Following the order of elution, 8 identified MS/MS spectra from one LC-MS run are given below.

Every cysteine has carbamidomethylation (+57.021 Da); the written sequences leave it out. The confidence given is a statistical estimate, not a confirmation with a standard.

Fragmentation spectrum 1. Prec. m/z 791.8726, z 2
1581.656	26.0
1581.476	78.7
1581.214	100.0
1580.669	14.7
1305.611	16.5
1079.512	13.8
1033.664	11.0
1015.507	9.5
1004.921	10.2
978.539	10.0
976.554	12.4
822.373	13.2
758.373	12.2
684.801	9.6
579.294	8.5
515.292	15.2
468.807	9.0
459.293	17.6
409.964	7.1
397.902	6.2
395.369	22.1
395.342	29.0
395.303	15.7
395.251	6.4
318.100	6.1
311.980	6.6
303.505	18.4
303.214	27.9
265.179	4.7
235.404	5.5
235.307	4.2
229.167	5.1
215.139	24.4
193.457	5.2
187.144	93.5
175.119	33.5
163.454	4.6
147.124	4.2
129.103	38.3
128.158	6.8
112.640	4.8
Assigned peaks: {"175.12": "y1", "303.21": "y2", "579.29": "y4", "822.37": "y6", "1079.51": "y8", "684.80": "y11^2+", "215.14": "b2", "515.29": "y4-CH4SO", "758.37": "y6-CH4SO", "187.14": "a2"}
Sequence: TISSDEKQDM[Oxidation]EKR, 99%
Elemental formula: C62H107N19O27S
Order not shown by the fragments: T1-I2, S3-D5, E6-K7, Q8-D9, M10-E11

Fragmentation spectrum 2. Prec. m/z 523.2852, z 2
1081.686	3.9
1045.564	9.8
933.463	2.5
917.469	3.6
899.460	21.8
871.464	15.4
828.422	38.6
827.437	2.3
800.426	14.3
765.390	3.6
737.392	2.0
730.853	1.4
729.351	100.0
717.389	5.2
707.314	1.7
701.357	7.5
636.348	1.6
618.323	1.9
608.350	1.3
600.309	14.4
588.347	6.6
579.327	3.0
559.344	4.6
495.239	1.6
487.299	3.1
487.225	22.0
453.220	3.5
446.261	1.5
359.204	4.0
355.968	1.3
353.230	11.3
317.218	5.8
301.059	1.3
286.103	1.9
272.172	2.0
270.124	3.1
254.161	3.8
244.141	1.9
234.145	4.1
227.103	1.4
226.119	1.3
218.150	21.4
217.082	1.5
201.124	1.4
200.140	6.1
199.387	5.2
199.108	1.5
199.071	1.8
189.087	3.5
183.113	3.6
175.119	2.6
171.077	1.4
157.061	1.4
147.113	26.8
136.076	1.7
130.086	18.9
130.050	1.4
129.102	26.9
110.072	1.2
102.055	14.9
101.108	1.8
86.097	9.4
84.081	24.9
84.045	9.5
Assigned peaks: {"147.11": "y1", "218.15": "y2", "317.22": "y3", "446.26": "y4", "559.34": "y5", "244.14": "b2", "487.23": "b4", "600.31": "b5", "729.35": "b6", "828.42": "b7", "899.46": "b8", "129.10": "y1-H2O", "130.09": "y1-NH3", "200.14": "y2-H2O", "201.12": "y2-NH3", "701.36": "a6", "800.43": "a7", "871.46": "a8", "1045.56": "p", "84.05": "E-H2O immonium", "84.08": "K-NH3 immonium", "86.10": "L/I immonium", "101.11": "K immonium", "102.06": "E immonium"}
Sequence: SRQDIEVAK, 99%
Elemental formula: C43H76N14O16
Order not shown by the fragments: S1-R2, Q3-D4
Likely co-fragmented peptide: RPVPEGESSESSEETKSPR, 4+, precursor 522.75. Ions: y1 175.12, b2 254.16, y2 272.17, b3 353.23, y3 359.20, y4 487.30, b5 579.33, y5 588.35, b6 636.35, y6 717.39, b7 765.39, y8 933.46

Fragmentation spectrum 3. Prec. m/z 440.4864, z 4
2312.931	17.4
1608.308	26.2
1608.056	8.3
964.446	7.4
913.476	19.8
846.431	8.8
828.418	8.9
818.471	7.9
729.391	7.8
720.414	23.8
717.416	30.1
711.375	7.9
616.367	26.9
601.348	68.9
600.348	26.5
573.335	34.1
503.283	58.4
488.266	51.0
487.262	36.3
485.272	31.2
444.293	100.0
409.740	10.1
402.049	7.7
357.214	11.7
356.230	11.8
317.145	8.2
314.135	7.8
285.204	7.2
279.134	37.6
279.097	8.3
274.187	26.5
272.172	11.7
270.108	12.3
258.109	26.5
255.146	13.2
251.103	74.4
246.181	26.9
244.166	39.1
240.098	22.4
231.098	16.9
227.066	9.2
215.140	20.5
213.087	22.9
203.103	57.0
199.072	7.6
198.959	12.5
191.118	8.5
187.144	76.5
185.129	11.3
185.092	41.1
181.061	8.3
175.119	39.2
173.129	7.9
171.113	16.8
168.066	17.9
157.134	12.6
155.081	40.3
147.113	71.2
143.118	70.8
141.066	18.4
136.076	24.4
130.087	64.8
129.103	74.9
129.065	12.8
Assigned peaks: {"147.11": "y1", "246.18": "y2", "503.28": "y4", "616.37": "y5", "717.42": "y6", "231.10": "b2", "129.10": "y1-H2O", "130.09": "y1-NH3", "356.23": "y3-H2O", "357.21": "y3-NH3", "485.27": "y4-H2O", "213.09": "b2-H2O", "203.10": "a2", "314.14": "PDT internal"}
Sequence: TEDSLRKPDTIEQVK, 90%
Elemental formula: C74H127N21O28
Protein match: Ovule protein (G4V6T7)
Order not shown by the fragments: T1-E2, D3-D9, E12-Q13

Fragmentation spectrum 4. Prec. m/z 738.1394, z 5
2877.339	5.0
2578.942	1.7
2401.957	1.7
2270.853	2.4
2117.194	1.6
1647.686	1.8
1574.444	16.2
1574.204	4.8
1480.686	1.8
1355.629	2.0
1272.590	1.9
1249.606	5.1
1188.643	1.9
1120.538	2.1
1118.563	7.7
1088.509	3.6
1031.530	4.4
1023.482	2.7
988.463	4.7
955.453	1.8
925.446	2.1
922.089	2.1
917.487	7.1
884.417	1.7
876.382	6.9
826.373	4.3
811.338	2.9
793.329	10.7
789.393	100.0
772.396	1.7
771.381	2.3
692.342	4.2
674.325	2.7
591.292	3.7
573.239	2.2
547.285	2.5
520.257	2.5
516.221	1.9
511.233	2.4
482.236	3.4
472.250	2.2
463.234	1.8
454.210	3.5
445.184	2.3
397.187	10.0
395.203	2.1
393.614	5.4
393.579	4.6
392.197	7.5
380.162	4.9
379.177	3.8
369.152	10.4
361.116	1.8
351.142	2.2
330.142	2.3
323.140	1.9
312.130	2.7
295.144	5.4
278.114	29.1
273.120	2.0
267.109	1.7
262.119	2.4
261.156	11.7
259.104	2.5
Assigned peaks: {"261.16": "y3", "392.20": "y4", "463.23": "y5", "520.26": "y6", "591.29": "y7", "692.34": "y8", "789.39": "y9", "395.20": "y9^2+", "917.49": "y10", "1031.53": "y11", "1118.56": "y12", "1249.61": "y13", "278.11": "b3", "811.34": "b10", "674.33": "y8-H2O", "771.38": "y9-H2O", "793.33": "b10-H2O", "259.10": "GGGS internal", "262.12": "GFG internal", "273.12": "GSGA internal", "361.12": "NMD internal"}
Sequence: GYGFGGGSGALNMDTGTHVGNKETEMSNKPTAGAMGGK, 90%
Elemental formula: C152H240N46O55S3
Protein match: Putative crp1/csrp1/crip1 (G4VJG3)
Order not shown by the fragments: G1-G3, F4-A10, L11-E25, G36-K38

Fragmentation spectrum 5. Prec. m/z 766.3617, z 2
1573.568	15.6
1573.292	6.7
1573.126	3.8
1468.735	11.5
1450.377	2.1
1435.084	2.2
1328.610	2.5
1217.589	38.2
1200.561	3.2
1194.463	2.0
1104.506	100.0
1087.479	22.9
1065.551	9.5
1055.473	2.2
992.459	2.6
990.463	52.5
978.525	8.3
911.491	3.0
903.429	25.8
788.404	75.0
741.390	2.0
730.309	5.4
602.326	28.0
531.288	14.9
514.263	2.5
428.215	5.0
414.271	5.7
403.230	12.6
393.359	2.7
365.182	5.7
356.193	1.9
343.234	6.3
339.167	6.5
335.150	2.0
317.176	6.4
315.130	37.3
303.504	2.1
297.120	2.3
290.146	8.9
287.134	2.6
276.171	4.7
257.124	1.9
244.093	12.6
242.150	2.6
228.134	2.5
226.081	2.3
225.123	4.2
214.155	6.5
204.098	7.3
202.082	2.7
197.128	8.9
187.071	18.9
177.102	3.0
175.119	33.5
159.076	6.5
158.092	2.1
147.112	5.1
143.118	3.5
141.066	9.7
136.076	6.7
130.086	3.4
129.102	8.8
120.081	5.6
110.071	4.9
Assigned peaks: {"175.12": "y1", "290.15": "y2", "403.23": "y3", "531.29": "y4", "602.33": "y5", "788.40": "y6", "903.43": "y7", "990.46": "y8", "1104.51": "y9", "1217.59": "y10", "187.07": "b2", "315.13": "b3", "428.22": "b4", "158.09": "y1-NH3", "514.26": "y4-NH3", "1087.48": "y9-NH3", "1200.56": "y10-NH3", "297.12": "b3-H2O", "159.08": "a2", "287.13": "a3", "202.08": "NS internal", "214.16": "QL-CO internal", "228.13": "LN internal", "242.15": "QL internal", "244.09": "DQ internal", "356.19": "QLN internal"}
Sequence: ADQLNSDWAQLDR, 99%
Elemental formula: C64H98N20O24
Order not shown by the fragments: A1-D2

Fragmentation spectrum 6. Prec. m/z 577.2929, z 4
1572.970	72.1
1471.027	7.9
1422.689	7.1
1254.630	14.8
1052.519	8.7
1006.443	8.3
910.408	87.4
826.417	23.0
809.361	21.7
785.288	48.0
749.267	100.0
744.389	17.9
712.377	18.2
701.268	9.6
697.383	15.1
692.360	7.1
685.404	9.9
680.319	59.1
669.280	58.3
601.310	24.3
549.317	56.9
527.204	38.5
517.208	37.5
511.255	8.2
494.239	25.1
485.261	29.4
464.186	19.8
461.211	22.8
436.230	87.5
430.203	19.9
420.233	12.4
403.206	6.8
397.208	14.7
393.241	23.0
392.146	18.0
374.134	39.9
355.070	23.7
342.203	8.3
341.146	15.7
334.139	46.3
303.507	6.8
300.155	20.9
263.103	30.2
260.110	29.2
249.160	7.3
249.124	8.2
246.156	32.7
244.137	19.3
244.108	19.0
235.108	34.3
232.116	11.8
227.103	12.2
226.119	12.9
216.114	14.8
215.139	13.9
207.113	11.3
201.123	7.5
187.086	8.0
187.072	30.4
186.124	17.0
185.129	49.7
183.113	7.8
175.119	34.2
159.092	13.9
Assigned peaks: {"175.12": "y1", "436.23": "y3", "549.32": "y4", "712.38": "y5", "826.42": "y6", "1052.52": "y8", "744.39": "b7", "300.16": "b9^3+", "1254.63": "b12", "494.24": "b14^3+"}
Sequence: KKDSEGVGPQIDPENYIFNR, 90%
Elemental formula: C101H156N28O34
Order not shown by the fragments: K1-V7, G8-P9, Q10-D12, P13-E14, F18-N19

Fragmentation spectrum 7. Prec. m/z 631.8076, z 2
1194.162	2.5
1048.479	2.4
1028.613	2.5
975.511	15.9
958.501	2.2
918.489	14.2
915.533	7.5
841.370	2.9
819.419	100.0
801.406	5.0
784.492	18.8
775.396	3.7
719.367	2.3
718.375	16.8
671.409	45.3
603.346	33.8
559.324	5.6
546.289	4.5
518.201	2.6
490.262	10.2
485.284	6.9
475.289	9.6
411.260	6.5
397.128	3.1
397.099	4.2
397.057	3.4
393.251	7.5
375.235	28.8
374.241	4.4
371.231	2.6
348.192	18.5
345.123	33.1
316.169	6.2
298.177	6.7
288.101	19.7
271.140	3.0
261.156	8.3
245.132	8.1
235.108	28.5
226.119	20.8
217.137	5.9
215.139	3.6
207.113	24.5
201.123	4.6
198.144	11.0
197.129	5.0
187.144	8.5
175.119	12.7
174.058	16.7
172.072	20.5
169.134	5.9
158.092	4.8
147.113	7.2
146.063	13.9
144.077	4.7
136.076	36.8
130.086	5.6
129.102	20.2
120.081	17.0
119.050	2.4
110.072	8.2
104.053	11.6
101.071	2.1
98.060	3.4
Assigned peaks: {"175.12": "y1", "375.24": "y3", "490.26": "y4", "603.35": "y5", "718.38": "y6", "819.42": "y7", "918.49": "y8", "975.51": "y9", "174.06": "b1", "288.10": "b2", "345.12": "b3", "158.09": "y1-NH3", "801.41": "y7-H2O", "146.06": "a1", "144.08": "NG-CO internal", "172.07": "NG internal", "201.12": "VT internal", "271.14": "NGV internal", "104.05": "M immonium"}
Sequence: [Acetyl]-MNGVTDIDSLR, 99%
Elemental formula: C51H87N15O20S
Protein match: Glycine--tRNA ligase (A0A3Q0KEV1)
Order not shown by the fragments: S9-L10
Likely co-fragmented peptide: YALMLPVTLNK, 2+, precursor 631.86. Ions: y1 147.11, b2 235.11, y2 261.16, b3 348.19, y3 374.24, y4 475.29, y6 671.41, y7 784.49, y8 915.53, y9 1028.61

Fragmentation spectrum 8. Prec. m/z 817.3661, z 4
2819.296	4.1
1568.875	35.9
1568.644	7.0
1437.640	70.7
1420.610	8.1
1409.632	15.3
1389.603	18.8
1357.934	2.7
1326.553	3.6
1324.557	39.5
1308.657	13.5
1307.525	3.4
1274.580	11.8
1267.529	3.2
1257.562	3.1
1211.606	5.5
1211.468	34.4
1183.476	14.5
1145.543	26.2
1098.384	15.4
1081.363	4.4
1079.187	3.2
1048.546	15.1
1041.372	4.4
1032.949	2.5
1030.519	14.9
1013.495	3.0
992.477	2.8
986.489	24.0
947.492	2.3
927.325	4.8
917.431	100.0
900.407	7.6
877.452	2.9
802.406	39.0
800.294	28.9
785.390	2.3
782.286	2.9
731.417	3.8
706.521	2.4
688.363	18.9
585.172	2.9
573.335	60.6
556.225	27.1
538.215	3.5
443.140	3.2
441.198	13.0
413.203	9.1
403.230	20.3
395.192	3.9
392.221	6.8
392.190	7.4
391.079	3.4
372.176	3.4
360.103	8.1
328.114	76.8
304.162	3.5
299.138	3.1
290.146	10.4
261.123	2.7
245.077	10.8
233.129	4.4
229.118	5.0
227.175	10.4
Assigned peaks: {"290.15": "y2", "403.23": "y3", "573.34": "y5", "688.36": "y6", "802.41": "y7", "917.43": "y8", "1030.52": "y9", "1145.54": "y10", "1274.58": "y11", "1389.60": "y12", "227.18": "b2", "877.45": "b8", "992.48": "b9", "1267.53": "b11", "1324.56": "b12", "1437.64": "b13", "900.41": "y8-NH3", "1013.50": "y9-NH3", "1257.56": "y11-NH3", "1307.53": "b12-NH3", "1420.61": "b13-NH3", "229.12": "DI internal", "245.08": "DE internal", "328.11": "PDD internal", "360.10": "DED internal", "441.20": "IPDD internal", "556.23": "PDDID internal"}
Sequence: IIGNINDHDCDGIPDDIDEDIDNDGLLDR, 99%
Elemental formula: C133H208N38O56S
Order not shown by the fragments: G3-H8, C10-D11, P14-I17, G25-L26, D28-R29
Likely co-fragmented peptide: YYPYTESGLSWLR, 2+, precursor 817.90. Ions: y6 731.42, y8 947.49, y9 1048.55, y10 1211.61, y11 1308.66

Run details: Biological source: Schistosoma mansoni. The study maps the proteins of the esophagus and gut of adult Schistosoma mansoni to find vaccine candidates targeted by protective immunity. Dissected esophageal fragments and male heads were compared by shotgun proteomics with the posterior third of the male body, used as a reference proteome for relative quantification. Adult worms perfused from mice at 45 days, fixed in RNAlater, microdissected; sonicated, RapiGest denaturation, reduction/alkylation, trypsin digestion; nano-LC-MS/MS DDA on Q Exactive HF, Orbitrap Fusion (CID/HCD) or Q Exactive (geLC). Experimental condition: material: esophageal fragment; time: adult, 45 days after mouse infection. Proteins were digested with trypsin.